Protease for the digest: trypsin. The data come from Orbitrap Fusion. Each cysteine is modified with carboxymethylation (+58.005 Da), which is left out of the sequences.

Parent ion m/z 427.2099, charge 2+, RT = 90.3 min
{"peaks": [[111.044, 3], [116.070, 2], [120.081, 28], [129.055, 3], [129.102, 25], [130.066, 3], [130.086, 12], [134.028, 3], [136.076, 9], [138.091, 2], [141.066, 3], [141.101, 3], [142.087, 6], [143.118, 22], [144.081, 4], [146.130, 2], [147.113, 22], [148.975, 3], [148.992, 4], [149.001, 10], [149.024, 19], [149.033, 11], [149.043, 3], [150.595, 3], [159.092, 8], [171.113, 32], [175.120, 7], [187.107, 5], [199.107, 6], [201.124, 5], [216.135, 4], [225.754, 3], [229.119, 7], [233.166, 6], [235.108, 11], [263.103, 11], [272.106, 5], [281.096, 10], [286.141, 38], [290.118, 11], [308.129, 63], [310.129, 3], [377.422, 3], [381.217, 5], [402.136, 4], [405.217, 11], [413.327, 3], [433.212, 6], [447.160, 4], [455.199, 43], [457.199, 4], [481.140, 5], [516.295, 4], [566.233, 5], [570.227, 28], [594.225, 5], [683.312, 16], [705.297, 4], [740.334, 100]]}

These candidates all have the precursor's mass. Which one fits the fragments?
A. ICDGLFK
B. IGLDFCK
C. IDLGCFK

B. b and y ions that find a matching peak: 3 for A, 7 for B and 4 for C.

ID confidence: secure
What each peak is:
120.081: immonium F
129.102: y1-18
130.086: y1-17
143.118: a2
147.113: y1
171.113: b2
201.124: int. LD-28
229.119: int. LD
235.108: int. DF-28
263.103: int. DF
286.141: int. GLD
290.118: y2-18
308.129: y2
381.217: b4-18
433.212: int. GLDF
455.199: y3
570.227: y4
683.312: y5
740.334: y6